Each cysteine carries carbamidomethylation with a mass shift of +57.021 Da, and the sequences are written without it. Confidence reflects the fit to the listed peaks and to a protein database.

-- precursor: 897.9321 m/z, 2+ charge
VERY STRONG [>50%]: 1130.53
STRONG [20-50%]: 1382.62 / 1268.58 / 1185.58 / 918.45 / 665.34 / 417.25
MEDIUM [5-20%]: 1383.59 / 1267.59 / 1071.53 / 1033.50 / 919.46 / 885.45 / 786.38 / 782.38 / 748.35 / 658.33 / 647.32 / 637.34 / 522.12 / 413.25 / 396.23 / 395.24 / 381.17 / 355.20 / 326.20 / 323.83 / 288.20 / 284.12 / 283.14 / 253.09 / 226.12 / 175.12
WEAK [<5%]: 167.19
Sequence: GNKIDHPDAVSEDELR [0.99]
Molecular formula: C74H119N23O29
Monoisotopic mass: 1793.8544 Da
Error: -2.6 ppm
Intensity explained: 65%
Organism: Madurella mycetomatis
Precursor neutral mass: 1793.850 Da
Termini: one end was not made by the enzyme
Residues the ladder does not order: G1-I4, P7-D8, A9-V10, S11-D13
Assignments:
175.12 y1
253.09 DH internal
283.14 b3-NH3
284.12 PDA internal
288.20 y2
395.24 b4-H2O
413.25 b4
417.25 y3
637.34 a6
647.32 b6-H2O
665.34 b6
748.35 y6
918.45 y8
1130.53 y10
1267.59 y11
1268.58 y11 iso1
1382.62 y12

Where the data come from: This sample is of Madurella mycetomatis origin. Experimental condition: strain: MM55; material: mycelia; treatment: iron limitation; time: 7 days; medium: iron-deplete yeast nitrogen base with glucose and glutamine, pH 6.5; extract: SDS lysate, FASP tryptic digest. Digestion was done with trypsin. Measured on Q Exactive (HCD).